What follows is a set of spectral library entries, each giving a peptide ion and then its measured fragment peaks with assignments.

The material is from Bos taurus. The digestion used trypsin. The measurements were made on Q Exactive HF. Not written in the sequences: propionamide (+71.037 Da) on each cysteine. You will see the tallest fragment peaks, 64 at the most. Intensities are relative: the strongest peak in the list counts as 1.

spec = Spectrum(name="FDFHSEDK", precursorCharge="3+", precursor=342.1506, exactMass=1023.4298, data=[(71.004,0.03),(71.553,0.03),(72.081,0.14),(76.812,0.03),(77.954,0.03),(84.045,0.10,"imm E-H2O"),(84.081,0.25,"imm K-NH3"),(86.097,0.48),(102.055,0.05,"imm E"),(105.648,0.03),(110.071,0.20,"imm H"),(115.712,0.04),(116.070,0.04),(120.074,0.02),(120.081,1.00,"imm F"),(129.103,0.18,"y1-H2O"),(130.086,0.11,"y1-NH3"),(136.075,0.06),(147.113,0.14,"y1"),(175.119,0.09),(188.690,0.03),(197.128,0.10),(198.086,0.03),(208.120,0.03),(209.104,0.06),(234.146,0.05),(235.107,0.12,"a2"),(237.124,0.05),(262.141,0.10,"y2"),(285.133,0.06,"internal FH"),(301.170,0.10),(303.557,0.05),(308.139,0.10,"y5++"),(338.186,0.04),(372.116,0.04),(391.727,0.06),(400.158,0.04),(419.241,0.05),(420.669,0.05),(426.093,0.04),(439.185,0.07,"y7++"),(478.214,0.08,"y4")])
Probability correct: 98%

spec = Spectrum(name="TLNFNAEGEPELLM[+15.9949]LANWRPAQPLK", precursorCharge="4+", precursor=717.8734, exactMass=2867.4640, data=[(199.108,0.36,"internal EP-CO"),(211.144,0.08,"internal PL"),(215.139,0.25,"b2"),(227.102,0.75,"internal EP"),(234.124,0.14,"internal NF-CO"),(261.127,0.11,"internal LM[+15.9949]"),(262.117,0.24,"internal NF"),(298.102,0.08),(329.182,0.17,"b3"),(340.186,0.36,"internal PEL"),(357.249,0.58,"y3"),(374.210,0.08,"internal LLM[+15.9949]"),(376.161,0.12,"internal NFN"),(425.277,0.09),(447.200,0.11,"internal NFNA"),(453.267,0.11,"internal PELL"),(476.247,0.11,"b4"),(555.318,0.12,"y9++"),(573.264,0.11,"b5-NH3"),(590.291,0.09,"b5"),(590.831,0.26,"y10++"),(600.306,0.09,"internal PELLM[+15.9949]"),(610.357,0.10),(610.685,0.17),(625.675,0.10),(631.685,1.00,"y16+++"),(643.316,0.10,"b6-H2O"),(644.307,0.13,"b6-NH3"),(647.375,0.38,"y11++"),(653.396,0.22,"y6"),(661.329,0.17,"b6"),(688.893,0.28,"y12-CH4SO++"),(713.387,0.09,"internal PELLM[+15.9949]L"),(720.891,0.76,"y12++"),(745.438,0.32,"y13-CH4SO++"),(768.903,0.19),(773.343,0.11,"b7-NH3"),(777.433,0.64,"y13++"),(790.365,0.09,"b7"),(801.973,0.26,"y14-CH4SO++"),(809.501,0.11,"y7"),(824.410,0.08),(830.366,0.11,"b8-NH3"),(833.975,0.58,"y14++"),(847.387,0.08,"b8"),(866.498,0.13,"y15-CH4SO++"),(898.496,0.27,"y15++"),(915.022,0.50,"y16-CH4SO++"),(938.523,0.08),(941.401,0.09),(942.386,0.08),(947.024,0.96,"y16++"),(958.419,0.09,"b9-H2O"),(959.410,0.18,"b9-NH3"),(976.430,0.25,"b9"),(995.569,0.08,"y8"),(1040.050,0.13,"y18++"),(1084.534,0.10),(1109.620,0.19,"y9"),(1180.661,0.18,"y10"),(1197.621,0.12),(1202.530,0.10,"b11"),(1293.750,0.14,"y11"),(1536.796,0.08)])
Probability correct: 99%

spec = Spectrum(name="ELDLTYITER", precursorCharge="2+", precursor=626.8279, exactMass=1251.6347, data=[(101.071,0.28),(101.490,0.13),(102.055,0.42,"a1"),(104.053,0.19),(110.071,0.52),(114.860,0.11),(120.081,1.00),(126.054,0.13),(129.066,0.14),(129.102,0.48),(130.086,0.22),(136.076,0.66,"imm Y"),(147.113,0.39),(149.047,0.11),(157.134,0.35),(159.077,0.14),(159.092,0.31),(173.128,0.18),(175.119,0.76,"y1"),(185.165,0.47),(187.143,0.24),(197.128,0.34),(201.124,0.28),(212.955,0.25),(212.977,0.27),(215.139,0.82,"a2"),(228.133,0.15),(229.118,0.18),(240.097,0.15),(243.133,0.14,"b2"),(244.166,0.25),(263.103,0.15),(270.178,0.13),(279.099,0.13),(303.555,0.14),(340.150,0.31,"b3-H2O"),(358.159,0.15,"b3"),(376.161,0.64),(405.209,0.37,"y3"),(518.291,0.43,"y4"),(536.136,0.14),(536.271,0.33),(540.318,0.24),(610.260,0.18),(681.355,0.66,"y5"),(682.344,0.17),(782.398,0.92,"y6"),(895.490,0.30,"y7"),(930.459,0.16),(962.954,0.16),(1010.509,0.39,"y8")])
Probability correct: 90%

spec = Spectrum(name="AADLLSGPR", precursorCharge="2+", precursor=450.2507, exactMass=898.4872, data=[(70.065,0.44,"imm P"),(72.081,0.53),(82.246,0.10),(84.045,0.12),(84.081,0.31),(86.097,1.00,"imm L/I"),(101.071,0.13),(102.055,0.14),(110.072,0.17),(115.086,0.46,"a2"),(120.081,0.70),(129.102,0.41),(130.087,0.18),(143.081,0.45,"b2"),(147.113,0.23),(173.091,0.12),(175.119,0.24,"y1"),(191.118,0.27),(201.124,0.21,"internal LS"),(212.953,0.18),(212.976,0.21),(226.118,0.11),(258.109,0.39,"b3"),(281.491,0.10),(283.311,0.11),(290.145,0.10),(329.194,0.16,"y3"),(343.199,0.15),(416.224,0.52,"y4"),(464.917,0.13),(529.311,0.46,"y5"),(757.416,0.21,"y7")])
Probability correct: 99%

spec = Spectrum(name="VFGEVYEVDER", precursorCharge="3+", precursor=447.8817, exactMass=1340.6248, data=[(102.055,0.41,"imm E"),(110.072,0.22),(120.081,0.68,"imm F"),(129.103,0.34),(136.076,0.86,"imm Y"),(141.102,0.15),(147.113,0.23),(149.024,0.30),(159.114,0.14),(175.119,0.27,"y1"),(183.113,0.18),(186.123,0.25),(187.109,0.14),(197.128,0.25),(201.123,0.24),(204.135,0.38),(205.412,0.12),(207.113,0.35),(214.118,0.13),(217.064,0.17),(235.107,0.44),(248.629,0.17),(260.196,0.15),(286.144,0.17),(303.569,0.21),(304.163,0.54,"b3"),(316.166,0.44),(317.218,0.26),(358.181,0.19),(360.029,0.17),(361.026,0.66),(419.187,0.26,"y3"),(433.208,0.23,"b4"),(489.266,0.44),(492.775,0.21),(496.251,1.00),(518.257,0.29,"y4"),(519.388,0.13),(549.307,0.14),(550.305,0.17),(600.298,0.24),(609.335,0.50),(618.306,0.14),(647.298,0.15,"y5"),(780.427,0.15)])
Probability correct: 99%